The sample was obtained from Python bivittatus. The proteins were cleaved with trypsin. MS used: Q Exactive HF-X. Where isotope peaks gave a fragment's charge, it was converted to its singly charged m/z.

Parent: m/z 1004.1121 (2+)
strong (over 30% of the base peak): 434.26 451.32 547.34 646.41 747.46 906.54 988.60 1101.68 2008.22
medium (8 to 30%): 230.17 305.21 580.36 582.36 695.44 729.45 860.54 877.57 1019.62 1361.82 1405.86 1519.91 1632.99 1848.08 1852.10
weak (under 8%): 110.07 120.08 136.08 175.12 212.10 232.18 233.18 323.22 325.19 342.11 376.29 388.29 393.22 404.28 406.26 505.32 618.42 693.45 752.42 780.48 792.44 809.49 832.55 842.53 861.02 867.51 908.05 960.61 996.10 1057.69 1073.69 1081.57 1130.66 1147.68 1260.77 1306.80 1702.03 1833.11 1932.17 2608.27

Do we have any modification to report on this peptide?
Affirmative: a TMTpro tag on the N-terminus and a TMTpro tag on K12.

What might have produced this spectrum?
[TMTpro]-ELVTLQLPNLMK[TMTpro] (confidence 0.99)

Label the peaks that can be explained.
451.32  y1 +K[TMTpro]
582.36  y2 +M
695.44  y3 +L
809.49  y4 +N
906.54  y5 +P
1019.62  y6 +L
1147.68  y7 +Q
1260.77  y8 +L
1361.82  y9 +T
434.26  b1 +[TMTpro]-E
547.34  b2 +L
646.41  b3 +V
747.46  b4 +T
860.54  b5 +L
988.60  b6 +Q
1101.68  b7 +L
1130.66  y7-NH3
729.45  b4-H2O
842.53  b5-H2O
406.26  a1
618.42  a3
832.55  a5
960.61  a6
1073.69  a7
212.10  int PN
325.19  int LPN
305.21  intact tag

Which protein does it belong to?
Protein S100-A13 (S100A13, A0A9F3W021), residues 40 to 51.

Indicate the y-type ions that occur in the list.
y1, y2, y3, y4, y5, y6, y7, y8 and y9.

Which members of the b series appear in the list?
b1, b2, b3, b4, b5, b6 and b7.

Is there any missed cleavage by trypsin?
There are none.